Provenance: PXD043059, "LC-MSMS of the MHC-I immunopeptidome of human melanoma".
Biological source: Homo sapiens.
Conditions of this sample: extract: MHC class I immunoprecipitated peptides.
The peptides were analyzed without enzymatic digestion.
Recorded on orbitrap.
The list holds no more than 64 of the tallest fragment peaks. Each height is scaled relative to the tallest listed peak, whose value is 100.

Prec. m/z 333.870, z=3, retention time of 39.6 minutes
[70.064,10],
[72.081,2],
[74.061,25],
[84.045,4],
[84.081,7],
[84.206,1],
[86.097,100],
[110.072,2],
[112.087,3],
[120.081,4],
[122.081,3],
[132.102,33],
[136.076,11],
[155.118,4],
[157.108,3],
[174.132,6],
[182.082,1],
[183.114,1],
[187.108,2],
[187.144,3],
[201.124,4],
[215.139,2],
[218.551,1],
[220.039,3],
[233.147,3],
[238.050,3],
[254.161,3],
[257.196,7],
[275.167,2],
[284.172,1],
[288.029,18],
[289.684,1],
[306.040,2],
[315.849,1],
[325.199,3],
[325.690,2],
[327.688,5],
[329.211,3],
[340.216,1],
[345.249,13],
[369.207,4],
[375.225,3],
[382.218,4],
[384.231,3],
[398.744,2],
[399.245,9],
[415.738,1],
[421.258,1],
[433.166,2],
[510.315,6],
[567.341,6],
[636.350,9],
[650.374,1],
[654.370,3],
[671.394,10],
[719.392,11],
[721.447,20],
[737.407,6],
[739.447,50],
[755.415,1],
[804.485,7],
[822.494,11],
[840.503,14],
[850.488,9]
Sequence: RPAGKGSITI
Chance of being right: 99%
Molecular formula: C43H78N14O13; Theoretical neutral mass: 998.5873 Da; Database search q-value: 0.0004; Protein match: Copine-3 (CPNE3, O75131); Residues: 121-130; Taxon: Homo sapiens; Observed mass: 998.588 Da; Order not fixed by the main ion series: R1-P2
Labelled peaks: 132.102 y1, 233.147 y2, 254.161 b2, 325.199 b3, 382.218 b4, 510.315 b5, 567.341 b6, 284.172 b6^2, 654.370 b7, 327.688 b7^2, 384.231 b8^2, 215.139 y2-H2O, 275.167 b6-H2O^2, 375.225 b8-H2O^2, 850.488 b9-H2O, 183.114 SI-H2O internal, 201.124 SI internal, 70.064 P immonium, 74.061 T immonium, 84.081 K-NH3 immonium, 86.097 L/I immonium, 112.087 R-NH3 immonium